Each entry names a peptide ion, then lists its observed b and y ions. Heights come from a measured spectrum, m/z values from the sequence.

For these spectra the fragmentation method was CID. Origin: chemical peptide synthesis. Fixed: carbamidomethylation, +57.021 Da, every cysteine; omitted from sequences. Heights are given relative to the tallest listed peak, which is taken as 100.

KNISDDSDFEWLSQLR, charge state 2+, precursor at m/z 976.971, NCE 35
356.23|14 "b(3)"
416.26|10 "y(3)"
443.26|10 "b(4)"
503.29|52 "y(4)"
558.29|48 "b(5)"
576.25|5 "b(10)++"
616.38|38 "y(5)"
669.29|10 "b(11)++"
673.32|52 "b(6)"
698.33|10 "y(11)++"
725.83|5 "b(12)++"
755.84|14 "y(12)++"
760.35|10 "b(7)"
769.34|10 "b(13)++"
799.36|29 "y(13)++"
802.46|100 "y(6)"
833.37|95 "b(14)++"
855.90|19 "y(14)++"
875.37|71 "b(8)"
889.92|5 "b(15)++"
912.92|76 "y(15)++"
931.50|62 "y(7)"
1022.44|19 "b(9)"
1078.57|81 "y(8)"
1151.49|38 "b(10)"
1193.59|24 "y(9)"
1280.63|95 "y(10)"
1337.56|14 "b(11)"
1395.65|90 "y(11)"
1450.65|19 "b(12)"
1510.68|29 "y(12)"
1597.71|48 "y(13)"
1710.80|24 "y(14)"
1778.82|14 "b(15)"
1824.84|19 "y(15)"

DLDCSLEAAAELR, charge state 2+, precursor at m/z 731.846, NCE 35
229.12|5 "b(2)"
288.20|34 "y(2)"
344.15|11 "b(3)"
417.25|61 "y(3)"
480.26|1 "y(9)++"
488.28|100 "y(4)"
504.18|12 "b(4)"
559.32|74 "y(5)"
560.28|29 "y(10)++"
591.21|13 "b(5)"
617.79|24 "y(11)++"
630.36|85 "y(6)"
674.33|4 "y(12)++"
704.29|45 "b(6)"
759.40|90 "y(7)"
833.33|41 "b(7)"
872.48|37 "y(8)"
904.37|43 "b(8)"
959.52|43 "y(9)"
975.41|68 "b(9)"
1046.45|45 "b(10)"
1119.55|21 "y(10)"
1175.49|26 "b(11)"
1234.57|15 "y(11)"
1288.57|15 "b(12)"

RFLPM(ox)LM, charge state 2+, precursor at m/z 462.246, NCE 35
150.06|19 "y(1)"
263.14|31 "y(2)"
304.18|3 "b(2)"
331.18|22 "b(5)++"
387.72|75 "b(6)++"
410.18|4 "y(3)"
417.26|100 "b(3)"
507.23|97 "y(4)"
514.31|2 "b(4)"
620.31|4 "y(5)"
661.35|61 "b(5)"
774.43|72 "b(6)"

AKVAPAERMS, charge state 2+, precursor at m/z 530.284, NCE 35
200.14|14 "b(2)"
299.21|18 "b(3)"
345.67|4 "y(6)++"
370.24|28 "b(4)"
393.19|3 "y(3)"
412.24|2 "b(8)++"
467.30|1 "b(5)"
477.76|18 "b(9)++"
494.77|7 "y(9)++"
522.23|12 "y(4)"
593.27|2 "y(5)"
667.38|2 "b(7)"
690.32|100 "y(6)"
761.36|54 "y(7)"
860.43|55 "y(8)"

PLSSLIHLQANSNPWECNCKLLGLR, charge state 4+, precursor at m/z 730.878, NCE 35
458.31|1 "y(4)"
495.29|1 "b(9)++"
515.93|2 "y(12)+++"
553.94|1 "y(13)+++"
567.30|2 "y(9)++"
571.39|2 "y(5)"
587.83|2 "b(11)++"
611.38|2 "b(6)"
631.35|5 "b(12)++"
644.65|2 "y(16)+++"
687.33|2 "y(17)+++"
688.37|2 "b(13)++"
699.49|2 "y(6)"
748.44|1 "b(7)"
770.71|5 "y(19)+++"
773.39|10 "y(12)++"
808.41|6 "y(20)+++"
821.74|2 "b(21)+++"
829.94|1 "b(15)++"
830.41|3 "y(13)++"
846.10|3 "y(21)+++"
861.52|2 "b(8)"
873.92|2 "y(14)++"
875.11|8 "y(22)+++"
878.44|2 "b(23)+++"
894.46|3 "b(16)++"
904.12|100 "y(23)+++"
916.13|1 "b(24)+++"
930.95|3 "y(15)++"
941.82|20 "y(24)+++"
966.46|7 "y(16)++"
973.56|1 "y(8)"
974.47|2 "b(17)++"
989.58|1 "b(9)"
1030.49|7 "y(17)++"
1031.49|4 "b(18)++"
1060.61|2 "b(10)"
1087.04|4 "y(18)++"
1155.57|2 "y(19)++"

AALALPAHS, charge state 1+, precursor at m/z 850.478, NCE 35
243.11|3 "y(2)"
314.15|2 "y(3)"
327.20|3 "b(4)"
411.20|64 "y(4)"
440.29|5 "b(5)"
524.28|9 "y(5)"
537.34|2 "b(6)"
595.32|8 "y(6)"
608.38|6 "b(7)"
708.40|7 "y(7)"
745.44|100 "b(8)"
779.44|4 "y(8)"

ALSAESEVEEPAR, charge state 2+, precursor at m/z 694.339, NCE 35
272.16|4 "b(3)"
343.21|67 "y(3)"
472.24|81 "b(5)"
523.24|4 "y(9)++"
558.76|2 "y(10)++"
559.27|7 "b(6)"
601.29|71 "y(5)"
602.28|41 "y(11)++"
658.82|2 "y(12)++"
700.36|32 "y(6)"
787.38|28 "b(8)"
829.41|24 "y(7)"
916.44|100 "y(8)"
1045.48|68 "y(9)"
1116.52|10 "y(10)"
1203.55|18 "y(11)"
1213.56|4 "b(12)"

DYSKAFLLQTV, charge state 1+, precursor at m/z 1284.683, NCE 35
460.28|7 "y(4)"
494.22|4 "b(4)"
565.26|11 "b(5)"
573.36|19 "y(5)"
712.33|25 "b(6)"
720.43|8 "y(6)"
791.47|6 "y(7)"
825.41|57 "b(7)"
919.56|11 "y(8)"
938.50|100 "b(8)"
1006.59|13 "y(9)"
1066.56|91 "b(9)"
1167.60|83 "b(10)"
1169.66|27 "y(10)"

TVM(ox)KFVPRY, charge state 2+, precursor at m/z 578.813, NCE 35
182.08|7 "y(1)"
201.12|2 "b(2)"
238.63|3 "b(4)++"
338.18|1 "y(2)"
348.16|7 "b(3)"
405.24|3 "y(6)++"
410.23|3 "b(7)++"
435.24|26 "y(3)"
476.25|4 "b(4)"
478.75|100 "y(7)++"
488.28|96 "b(8)++"
528.29|3 "y(8)++"
534.30|24 "y(4)"
623.32|7 "b(5)"
681.37|41 "y(5)"
722.39|12 "b(6)"
809.47|16 "y(6)"
956.50|7 "y(7)"
975.54|10 "b(8)"

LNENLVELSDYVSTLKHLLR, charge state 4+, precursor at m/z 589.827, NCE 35
228.13|3 "b(2)"
357.18|2 "b(3)"
410.58|2 "y(10)+++"
440.79|2 "y(7)++"
448.93|2 "y(11)+++"
471.22|4 "b(4)"
477.94|10 "y(12)+++"
484.31|4 "y(8)++"
515.63|20 "y(13)+++"
533.84|7 "y(9)++"
538.35|2 "y(4)"
558.65|7 "y(14)+++"
615.37|18 "y(10)++"
629.36|3 "y(16)+++"
666.44|6 "y(5)"
667.38|6 "y(17)+++"
672.89|18 "y(11)++"
683.37|8 "b(6)"
710.39|22 "y(18)+++"
716.40|44 "y(12)++"
748.41|15 "y(19)+++"
772.94|50 "y(13)++"
812.41|16 "b(7)"
837.46|100 "y(14)++"
887.00|10 "y(15)++"
925.50|2 "b(8)"
943.54|2 "y(16)++"
1000.56|2 "y(17)++"